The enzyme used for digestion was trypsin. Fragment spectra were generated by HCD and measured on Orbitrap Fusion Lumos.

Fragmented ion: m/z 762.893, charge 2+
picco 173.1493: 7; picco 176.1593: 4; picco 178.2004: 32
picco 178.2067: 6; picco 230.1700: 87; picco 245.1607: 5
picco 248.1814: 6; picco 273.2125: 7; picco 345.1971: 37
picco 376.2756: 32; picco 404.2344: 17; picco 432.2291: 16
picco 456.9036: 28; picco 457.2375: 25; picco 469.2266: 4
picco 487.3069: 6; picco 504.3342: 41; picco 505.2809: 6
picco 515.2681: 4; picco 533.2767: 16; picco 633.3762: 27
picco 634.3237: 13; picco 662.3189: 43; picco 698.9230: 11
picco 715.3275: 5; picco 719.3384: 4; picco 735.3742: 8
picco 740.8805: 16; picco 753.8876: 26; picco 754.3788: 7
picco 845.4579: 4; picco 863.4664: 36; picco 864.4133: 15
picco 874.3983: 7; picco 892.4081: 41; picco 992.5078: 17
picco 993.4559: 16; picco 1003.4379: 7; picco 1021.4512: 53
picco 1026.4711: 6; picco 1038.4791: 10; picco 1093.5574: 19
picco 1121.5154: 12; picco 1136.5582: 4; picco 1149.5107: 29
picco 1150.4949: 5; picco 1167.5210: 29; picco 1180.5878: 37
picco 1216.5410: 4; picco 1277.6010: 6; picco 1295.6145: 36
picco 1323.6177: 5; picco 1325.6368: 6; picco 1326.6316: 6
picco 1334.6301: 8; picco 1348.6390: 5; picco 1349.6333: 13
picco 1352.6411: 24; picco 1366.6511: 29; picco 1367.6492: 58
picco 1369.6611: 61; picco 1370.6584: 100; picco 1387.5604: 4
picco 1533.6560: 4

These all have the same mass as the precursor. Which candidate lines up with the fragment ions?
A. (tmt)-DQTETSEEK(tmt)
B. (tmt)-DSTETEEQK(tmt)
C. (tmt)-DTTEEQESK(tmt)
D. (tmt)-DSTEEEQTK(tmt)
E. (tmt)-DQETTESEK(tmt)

B, sequence (tmt)-DSTETEEQK(tmt). Matched b and y ions by option: 4 for A, 14 for B, 4 for C, 10 for D and 4 for E.

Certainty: high
Peak labels:
whole tag 230.1700
b1 345.1971
y1 376.2756
a2 404.2344
b2 432.2291
y2-NH3 487.3069
y2 504.3342
a3 505.2809
b3-H2O 515.2681
b3 533.2767
y3 633.3762
a4 634.3237
b4 662.3189
precursor-H2O 2+ 753.8876
precursor-NH3 2+ 754.3788
y5-H2O 845.4579
y5 863.4664
a6 864.4133
b6-H2O 874.3983
b6 892.4081
y6 992.5078
a7 993.4559
b7-H2O 1003.4379
b7 1021.4512
y7 1093.5574
a8 1121.5154
b8 1149.5107
y8 1180.5878